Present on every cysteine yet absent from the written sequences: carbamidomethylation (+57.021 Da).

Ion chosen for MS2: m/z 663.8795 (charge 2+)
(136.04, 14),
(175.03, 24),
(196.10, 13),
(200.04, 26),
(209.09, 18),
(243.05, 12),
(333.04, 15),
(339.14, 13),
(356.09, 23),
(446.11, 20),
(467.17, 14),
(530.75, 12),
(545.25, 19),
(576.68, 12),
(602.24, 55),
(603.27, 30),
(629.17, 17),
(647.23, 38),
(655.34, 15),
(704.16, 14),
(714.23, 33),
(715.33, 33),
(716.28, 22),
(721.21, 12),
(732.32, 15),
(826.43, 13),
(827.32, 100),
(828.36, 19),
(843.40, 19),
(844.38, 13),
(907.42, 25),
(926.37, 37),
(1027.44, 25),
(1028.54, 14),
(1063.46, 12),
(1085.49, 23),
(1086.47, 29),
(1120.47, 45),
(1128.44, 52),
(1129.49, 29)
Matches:
1. QLNQQIGVISAR	0.99
Chemical formula: C56H99N19O18; Precursor mass error: +2.2 ppm; Share of listed intensity explained: 30%; Bond coverage: 9 of 11; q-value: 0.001; Observed mass: 1325.744 Da; Residues the ladder does not order: Q1-L2, S10-A11
Fragment annotation:
(136.04, 14) (unknown),
(175.03, 24) (y1),
(196.10, 13) (unknown),
(200.04, 26) (unknown),
(209.09, 18) (unknown),
(243.05, 12) (unknown),
(333.04, 15) (y3),
(339.14, 13) (b3-NH3),
(356.09, 23) (b3),
(446.11, 20) (y4),
(467.17, 14) (b4-NH3),
(530.75, 12) (unknown),
(545.25, 19) (y5),
(576.68, 12) (unknown),
(602.24, 55) (y6),
(603.27, 30) (unknown),
(629.17, 17) (unknown),
(647.23, 38) (unknown),
(655.34, 15) (unknown),
(704.16, 14) (unknown),
(714.23, 33) (unknown),
(715.33, 33) (y7),
(716.28, 22) (unknown),
(721.21, 12) (unknown),
(732.32, 15) (unknown),
(826.43, 13) (y8-NH3),
(827.32, 100) (unknown),
(828.36, 19) (unknown),
(843.40, 19) (y8),
(844.38, 13) (y8 13C),
(907.42, 25) (unknown),
(926.37, 37) (unknown),
(1027.44, 25) (unknown),
(1028.54, 14) (unknown),
(1063.46, 12) (b10-H2O),
(1085.49, 23) (y10),
(1086.47, 29) (unknown),
(1120.47, 45) (unknown),
(1128.44, 52) (unknown),
(1129.49, 29) (unknown)

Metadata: Biological source: Trichodesmium erythraeum IMS101. The sample: strain: IMS101. For digestion, trypsin was used. MS used: Orbitrap Fusion. Fragments were measured at unit resolution, so match them within 0.5 m/z.